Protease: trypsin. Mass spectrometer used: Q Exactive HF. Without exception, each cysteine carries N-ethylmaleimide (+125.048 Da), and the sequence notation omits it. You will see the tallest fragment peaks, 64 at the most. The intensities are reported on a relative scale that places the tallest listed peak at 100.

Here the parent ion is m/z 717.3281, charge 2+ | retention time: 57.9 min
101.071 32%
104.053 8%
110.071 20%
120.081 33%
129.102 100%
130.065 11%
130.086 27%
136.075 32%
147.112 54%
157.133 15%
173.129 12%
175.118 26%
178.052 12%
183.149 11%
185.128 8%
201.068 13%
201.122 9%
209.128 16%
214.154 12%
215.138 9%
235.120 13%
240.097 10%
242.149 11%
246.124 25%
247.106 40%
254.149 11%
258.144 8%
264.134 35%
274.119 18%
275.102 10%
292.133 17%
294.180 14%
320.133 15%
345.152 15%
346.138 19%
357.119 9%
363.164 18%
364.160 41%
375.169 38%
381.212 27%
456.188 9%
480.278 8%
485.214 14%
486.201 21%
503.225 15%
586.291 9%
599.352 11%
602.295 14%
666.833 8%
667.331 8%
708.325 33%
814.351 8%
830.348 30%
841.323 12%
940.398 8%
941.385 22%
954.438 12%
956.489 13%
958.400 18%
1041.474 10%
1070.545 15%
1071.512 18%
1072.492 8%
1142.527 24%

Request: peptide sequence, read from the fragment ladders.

Charge 2+ and m/z 717.3281 put the neutral mass of the precursor at 1432.642 Da.

y-ion ladder, read starting at the C-terminus, from H2O plus a proton (19.018):
y1 147.112: +128.094 = K
y2 375.169: +228.057 = C(+125.05)
y3 503.225: +128.056 = Q
y4 602.295: +99.070 = V
y5 830.348: +228.053 = C(+125.05)
y6 958.400: +128.052 = Q
y8 1142.527: +184.127 = tentatively A + L/I, order unknown
Last y -> MH+ (whole peptide): 291.12 = tentatively Q + Y, order unknown

These steps get as far as (291.12 Da)(184.127 Da)QCVQCK, leaving the gaps open.

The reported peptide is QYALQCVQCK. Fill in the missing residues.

QY weighs 291.122, for the gap of 291.12.
AL weighs 184.121, for the gap of 184.127.
Total: 1432.648 Da calculated, 1432.642 Da from the precursor.

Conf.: almost certain
Peaks accounted for: a1 (101.071), y1-H2O (129.102), y1-NH3 (130.086), Y immonium (136.075), y1 (147.112), int AL-CO (157.133), int AL (185.128), int LQ-CO (214.154), int LQ (242.149), a2 (264.134), b2-H2O (274.119), b2-NH3 (275.102), b3-H2O (345.152), b3-NH3 (346.138), int QC (357.119), b3 (363.164), y2 (375.169), int QCV (456.188), y3-H2O (485.214), y3-NH3 (486.201), y3 (503.225), b5-H2O (586.291), y4 (602.295), p-H2O^2 (708.325), b6-H2O (814.351), y5 (830.348), y6-NH3 (941.385), y6 (958.400), b8-H2O (1041.474), y8 (1142.527)